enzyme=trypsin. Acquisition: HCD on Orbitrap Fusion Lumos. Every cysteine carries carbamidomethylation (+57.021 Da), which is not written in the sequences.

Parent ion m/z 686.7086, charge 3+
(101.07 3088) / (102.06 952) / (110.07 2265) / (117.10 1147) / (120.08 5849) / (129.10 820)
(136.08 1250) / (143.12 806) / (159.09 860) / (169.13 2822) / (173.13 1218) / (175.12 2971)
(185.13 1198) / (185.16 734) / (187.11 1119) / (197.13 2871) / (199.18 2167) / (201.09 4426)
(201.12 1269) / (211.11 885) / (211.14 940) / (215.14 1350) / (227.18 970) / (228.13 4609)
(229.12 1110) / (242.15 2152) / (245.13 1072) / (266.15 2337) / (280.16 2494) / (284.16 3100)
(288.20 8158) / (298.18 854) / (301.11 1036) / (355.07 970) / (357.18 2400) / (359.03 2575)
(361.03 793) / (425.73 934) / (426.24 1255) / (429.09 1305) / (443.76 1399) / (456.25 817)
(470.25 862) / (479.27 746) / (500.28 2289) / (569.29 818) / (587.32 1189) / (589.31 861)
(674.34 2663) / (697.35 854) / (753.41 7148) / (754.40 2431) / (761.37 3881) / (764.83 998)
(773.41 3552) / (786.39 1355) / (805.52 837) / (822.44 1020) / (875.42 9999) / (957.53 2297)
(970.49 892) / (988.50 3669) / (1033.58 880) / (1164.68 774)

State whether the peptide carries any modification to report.
No, none to report.

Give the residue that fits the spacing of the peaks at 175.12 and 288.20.
Observed difference: 113.08. Matching residue: leucine or isoleucine (L/I). Residue mass: 113.08.

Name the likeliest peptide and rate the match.
VQEVIFGLALLNSSSPDLR
Confidence in the match: 0.99
Could also be: n/a

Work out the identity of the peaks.
immonium Q at 101.07, immonium E at 102.06, immonium F at 120.08, y1 at 175.12, int LA at 185.13, int LL-CO at 199.18, int EV-CO at 201.12, b2-NH3 at 211.11, int LL at 227.18, b2 at 228.13, int EV at 229.12, int GLA at 242.15, y2 at 288.20, b3 at 357.18, b4 at 456.25, y4 at 500.28, y5 at 587.32, y6 at 674.34, y7 at 761.37, b7 at 773.41, y8 at 875.42, b9 at 957.53, y9-H2O at 970.49, y9 at 988.50